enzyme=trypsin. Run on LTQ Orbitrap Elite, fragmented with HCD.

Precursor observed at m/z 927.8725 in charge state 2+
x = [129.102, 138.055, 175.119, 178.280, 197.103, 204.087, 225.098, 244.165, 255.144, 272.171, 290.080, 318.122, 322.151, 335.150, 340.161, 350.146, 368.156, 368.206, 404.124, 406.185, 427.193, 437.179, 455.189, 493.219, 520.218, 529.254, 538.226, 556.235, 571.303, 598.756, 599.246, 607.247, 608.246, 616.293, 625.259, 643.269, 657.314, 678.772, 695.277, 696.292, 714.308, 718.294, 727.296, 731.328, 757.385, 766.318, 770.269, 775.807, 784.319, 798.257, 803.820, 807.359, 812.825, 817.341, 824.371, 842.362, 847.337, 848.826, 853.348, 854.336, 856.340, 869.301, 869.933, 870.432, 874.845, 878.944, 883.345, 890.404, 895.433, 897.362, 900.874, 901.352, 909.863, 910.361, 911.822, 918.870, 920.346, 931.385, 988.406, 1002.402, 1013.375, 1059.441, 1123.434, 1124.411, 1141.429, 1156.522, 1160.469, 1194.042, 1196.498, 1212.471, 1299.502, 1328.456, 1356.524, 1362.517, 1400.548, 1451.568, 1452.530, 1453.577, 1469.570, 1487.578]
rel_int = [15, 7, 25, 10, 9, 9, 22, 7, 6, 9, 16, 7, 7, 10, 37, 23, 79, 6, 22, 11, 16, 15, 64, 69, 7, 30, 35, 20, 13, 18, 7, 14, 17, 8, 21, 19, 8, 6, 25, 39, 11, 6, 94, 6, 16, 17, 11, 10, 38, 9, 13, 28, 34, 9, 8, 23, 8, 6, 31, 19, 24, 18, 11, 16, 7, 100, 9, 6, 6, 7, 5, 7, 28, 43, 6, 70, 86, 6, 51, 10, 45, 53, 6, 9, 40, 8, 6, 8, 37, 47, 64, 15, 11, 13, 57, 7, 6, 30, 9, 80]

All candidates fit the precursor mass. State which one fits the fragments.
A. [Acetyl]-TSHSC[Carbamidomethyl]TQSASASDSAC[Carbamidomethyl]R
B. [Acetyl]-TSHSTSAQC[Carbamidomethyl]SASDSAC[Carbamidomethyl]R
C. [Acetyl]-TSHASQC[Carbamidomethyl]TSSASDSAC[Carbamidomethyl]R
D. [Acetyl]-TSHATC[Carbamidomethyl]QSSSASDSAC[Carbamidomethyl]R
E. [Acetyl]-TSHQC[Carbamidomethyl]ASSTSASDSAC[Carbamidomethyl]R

Which one? B, [Acetyl]-TSHSTSAQC[Carbamidomethyl]SASDSAC[Carbamidomethyl]R. Matched b and y ions by option: 17 for A, 25 for B, 15 for C, 15 for D and 17 for E.

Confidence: 0.99
Interpreted peaks:
| m/z | ion |
|---|---|
| 1487.578 | y14 |
| 368.156 | b3 |
| 918.870 | prec-H2O²⁺ |
| 493.219 | y4 |
| 455.189 | b4 |
| 1299.502 | y12 |
| 1400.548 | y13 |
| 1212.471 | y11 |
| 1013.375 | y9 |
| 1141.429 | y10 |
| 696.292 | b7-H2O |
| 340.161 | a3 |
| 538.226 | b5-H2O |
| 812.825 | y15²⁺ |
| 853.348 | y8 |
| 175.119 | y1 |
| 695.277 | y6 |
| 856.340 | y16²⁺ |
| 842.362 | b8 |
| 350.146 | b3-H2O |
| 225.098 | internal SH |
| 625.259 | b6-H2O |
| 556.235 | b5 |
| 643.269 | b6 |
| 766.318 | y7 |
| 608.246 | y5 |
| 427.193 | a4 |
| 437.179 | b4-H2O |
| 803.820 | y15-H2O²⁺ |
| 1362.517 | b13 |
| 406.185 | y3 |
| 714.308 | b7 |
| 335.150 | y2 |
| 1002.402 | b9 |
| 197.103 | internal SH-CO |
| 1469.570 | y14-H2O |
| 1124.411 | y10-NH3 |
| 847.337 | y16-H2O²⁺ |
| 318.122 | y2-NH3 |
| 1160.469 | b11 |
| 1123.434 | y10-H2O |